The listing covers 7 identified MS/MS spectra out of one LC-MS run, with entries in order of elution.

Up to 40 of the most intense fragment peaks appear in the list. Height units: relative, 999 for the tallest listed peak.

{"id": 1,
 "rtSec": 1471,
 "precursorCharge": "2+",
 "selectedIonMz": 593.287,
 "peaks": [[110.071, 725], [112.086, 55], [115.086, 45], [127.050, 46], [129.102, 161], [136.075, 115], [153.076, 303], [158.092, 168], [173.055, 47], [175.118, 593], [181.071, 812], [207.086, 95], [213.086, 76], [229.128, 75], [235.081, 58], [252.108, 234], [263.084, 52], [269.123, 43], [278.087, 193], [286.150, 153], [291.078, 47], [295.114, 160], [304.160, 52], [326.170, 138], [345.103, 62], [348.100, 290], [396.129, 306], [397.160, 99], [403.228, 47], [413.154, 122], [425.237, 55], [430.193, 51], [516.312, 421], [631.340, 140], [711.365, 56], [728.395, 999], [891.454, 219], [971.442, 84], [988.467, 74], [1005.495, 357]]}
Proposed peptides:
  [Carbamyl]-HNYPDLVER (firm)
Peak assignments: 110.071 imm. H, 112.086 imm. R-NH3, 136.075 imm. Y, 153.076 a1, 158.092 y1-NH3, 175.118 y1, 181.071 b1, 213.086 internal PD, 278.087 b2-NH3, 286.150 y2-H2O, 295.114 b2, 304.160 y2, 326.170 internal PDL, 403.228 y3, 425.237 internal PDLV, 516.312 y4, 631.340 y5, 711.365 y6-NH3, 728.395 y6, 891.454 y7, 988.467 y8-NH3, 1005.495 y8

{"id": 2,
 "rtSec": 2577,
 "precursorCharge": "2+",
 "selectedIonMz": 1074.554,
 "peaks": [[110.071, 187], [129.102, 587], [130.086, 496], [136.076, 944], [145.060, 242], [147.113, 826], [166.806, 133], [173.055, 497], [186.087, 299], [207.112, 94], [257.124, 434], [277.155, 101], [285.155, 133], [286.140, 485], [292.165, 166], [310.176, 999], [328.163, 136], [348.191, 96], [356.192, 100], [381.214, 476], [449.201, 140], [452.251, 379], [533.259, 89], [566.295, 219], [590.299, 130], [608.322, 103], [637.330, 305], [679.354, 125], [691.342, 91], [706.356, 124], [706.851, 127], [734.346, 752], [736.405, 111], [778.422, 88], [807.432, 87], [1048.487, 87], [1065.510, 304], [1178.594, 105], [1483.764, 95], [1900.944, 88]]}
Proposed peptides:
  [Carbamyl]-ELYERPPHLYAVANAAYK (firm)
Peak assignments: 110.071 imm. H, 129.102 y1-H2O, 130.086 y1-NH3, 136.076 imm. Y, 145.060 a1, 147.113 y1, 173.055 b1, 186.087 internal AN, 257.124 internal ANA, 277.155 internal LY, 285.155 internal VAN, 286.140 b2, 292.165 y2-H2O, 310.176 y2, 328.163 internal ANAA, 348.191 internal LYA, 356.192 internal AVAN, 381.214 y3, 449.201 b3, 452.251 y4, 566.295 y5, 608.322 internal PPHLY, 637.330 y6, 679.354 internal PPHLYA, 706.356 a5, 706.851 b11^2, 734.346 b5, 736.405 y7, 807.432 y8, 1048.487 b8-NH3, 1065.510 b8, 1178.594 b9

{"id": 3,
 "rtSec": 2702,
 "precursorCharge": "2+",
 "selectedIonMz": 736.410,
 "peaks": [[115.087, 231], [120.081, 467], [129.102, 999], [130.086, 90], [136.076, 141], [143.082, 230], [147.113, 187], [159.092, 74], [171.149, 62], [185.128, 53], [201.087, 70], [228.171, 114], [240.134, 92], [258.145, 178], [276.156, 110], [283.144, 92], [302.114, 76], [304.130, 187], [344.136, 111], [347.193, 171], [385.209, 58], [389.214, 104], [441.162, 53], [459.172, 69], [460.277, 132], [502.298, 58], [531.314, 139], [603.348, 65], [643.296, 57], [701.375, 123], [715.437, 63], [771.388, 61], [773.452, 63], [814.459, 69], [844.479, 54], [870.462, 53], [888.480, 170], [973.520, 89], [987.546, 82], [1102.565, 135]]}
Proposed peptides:
  [Carbamyl]-VVKEEEAIALAEK (firm)
Peak assignments: 115.087 a1, 129.102 y1-H2O, 130.086 y1-NH3, 143.082 b1, 147.113 y1, 258.145 y2-H2O, 276.156 y2, 347.193 y3, 385.209 internal EAIA, 459.172 internal EEEA, 460.277 y4, 531.314 y5, 715.437 y7, 844.479 y8, 973.520 y9, 1102.565 y10

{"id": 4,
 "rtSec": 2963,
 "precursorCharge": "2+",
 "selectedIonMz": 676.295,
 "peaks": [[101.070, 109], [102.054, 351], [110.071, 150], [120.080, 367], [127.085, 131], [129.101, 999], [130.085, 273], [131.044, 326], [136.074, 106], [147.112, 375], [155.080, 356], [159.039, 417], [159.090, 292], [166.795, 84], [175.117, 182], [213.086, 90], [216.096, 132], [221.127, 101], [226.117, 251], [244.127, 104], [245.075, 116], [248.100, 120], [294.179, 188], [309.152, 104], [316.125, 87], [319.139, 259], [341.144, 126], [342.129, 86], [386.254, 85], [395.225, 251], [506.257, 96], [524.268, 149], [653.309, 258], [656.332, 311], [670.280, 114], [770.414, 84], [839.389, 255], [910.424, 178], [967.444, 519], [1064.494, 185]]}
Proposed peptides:
  [Carbamyl]-DEPGAWEETFK (firm)
Peak assignments: 102.054 imm. E, 120.080 imm. F, 127.085 internal PG-CO, 129.101 y1-H2O, 130.085 y1-NH3, 131.044 a1, 147.112 y1, 155.080 internal PG, 159.039 b1, 159.090 imm. W, 226.117 internal PGA, 294.179 y2, 316.125 internal WE, 395.225 y3, 506.257 y4-H2O, 524.268 y4, 653.309 y5, 670.280 internal PGAWEE, 839.389 y6, 910.424 y7, 967.444 y8, 1064.494 y9

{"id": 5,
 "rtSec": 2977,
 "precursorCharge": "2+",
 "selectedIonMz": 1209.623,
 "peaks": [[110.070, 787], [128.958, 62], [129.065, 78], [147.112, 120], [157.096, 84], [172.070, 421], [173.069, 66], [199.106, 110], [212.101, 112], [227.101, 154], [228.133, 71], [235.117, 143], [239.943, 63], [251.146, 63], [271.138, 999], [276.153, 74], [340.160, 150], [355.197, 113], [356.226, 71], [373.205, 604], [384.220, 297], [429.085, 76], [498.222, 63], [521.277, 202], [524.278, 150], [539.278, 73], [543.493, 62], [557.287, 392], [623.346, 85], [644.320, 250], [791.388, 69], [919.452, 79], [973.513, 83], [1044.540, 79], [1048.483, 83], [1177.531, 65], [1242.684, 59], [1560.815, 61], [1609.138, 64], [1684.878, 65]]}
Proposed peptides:
  [Carbamyl]-QVIHPNQIAVVQEQFSPSPEK (firm)
Peak assignments: 110.070 imm. H, 147.112 y1, 172.070 b1, 199.106 internal PE-CO, 212.101 internal PN, 227.101 internal PE, 228.133 internal VQ, 235.117 internal HP, 251.146 internal IH, 271.138 b2, 276.153 y2, 340.160 internal PNQ, 355.197 y3-H2O, 356.226 a3, 373.205 y3, 384.220 b3, 521.277 b4, 524.278 internal PNQIA, 539.278 y5-H2O, 557.287 y5, 623.346 internal PNQIAV, 644.320 y6, 791.388 y7, 919.452 y8, 973.513 b8, 1044.540 b9, 1048.483 y9, 1242.684 b11

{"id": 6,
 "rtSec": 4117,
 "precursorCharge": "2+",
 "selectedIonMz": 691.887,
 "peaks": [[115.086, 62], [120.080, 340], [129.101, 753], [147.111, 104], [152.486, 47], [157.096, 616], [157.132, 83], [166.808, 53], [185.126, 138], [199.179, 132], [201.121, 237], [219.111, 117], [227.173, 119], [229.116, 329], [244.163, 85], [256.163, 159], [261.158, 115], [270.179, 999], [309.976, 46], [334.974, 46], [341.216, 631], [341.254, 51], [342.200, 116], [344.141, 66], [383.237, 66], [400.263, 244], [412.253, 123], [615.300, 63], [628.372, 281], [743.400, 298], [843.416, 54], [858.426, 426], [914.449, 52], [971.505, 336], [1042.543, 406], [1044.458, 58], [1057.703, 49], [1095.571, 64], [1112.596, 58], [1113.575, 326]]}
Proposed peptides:
  [Carbamyl]-LLAAIDDIDRPK (firm)
Peak assignments: 129.101 a1, 147.111 y1, 157.096 b1, 157.132 internal LA-CO, 185.126 internal LA, 201.121 internal ID-CO, 229.116 internal ID, 244.163 y2, 256.163 internal LAA, 270.179 b2, 341.216 b3, 344.141 internal IDD, 383.237 y3-NH3, 400.263 y3, 412.253 b4, 628.372 y5, 743.400 y6, 858.426 y7, 971.505 y8, 1042.543 y9, 1095.571 y10-H2O, 1113.575 y10

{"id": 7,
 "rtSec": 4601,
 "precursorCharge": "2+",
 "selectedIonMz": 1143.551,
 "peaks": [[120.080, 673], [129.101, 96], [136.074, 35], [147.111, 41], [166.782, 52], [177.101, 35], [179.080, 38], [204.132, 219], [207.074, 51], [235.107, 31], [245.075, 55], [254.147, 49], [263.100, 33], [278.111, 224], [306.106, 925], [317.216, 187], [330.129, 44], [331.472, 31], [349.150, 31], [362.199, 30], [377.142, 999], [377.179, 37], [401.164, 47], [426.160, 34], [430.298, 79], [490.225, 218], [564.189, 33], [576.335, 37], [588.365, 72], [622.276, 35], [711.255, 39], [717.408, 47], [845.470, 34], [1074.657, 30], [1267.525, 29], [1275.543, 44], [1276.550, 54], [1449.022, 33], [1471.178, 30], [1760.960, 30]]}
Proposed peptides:
  [Carbamyl]-DFAIFGFDEDLQQEGTLLGK (firm)
Peak assignments: 120.080 imm. F, 129.101 y1-H2O, 147.111 y1, 204.132 y2, 235.107 internal FD-CO, 245.075 internal DE, 263.100 internal FD, 278.111 a2, 306.106 b2, 317.216 y3, 349.150 a3, 377.142 b3, 430.298 y4, 490.225 b4, 588.365 y6, 717.408 y7, 845.470 y8

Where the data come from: The material is from Homo sapiens. Sample conditions: clinical group: histologically normal; time: adult; material: CD4+ T cells; extract: basic reversed-phase peptide fractionation; method: basic reversed-phase fractionation, LTQ Orbitrap Velos; fraction: 24. Enzyme: trypsin. The fragments were produced by HCD.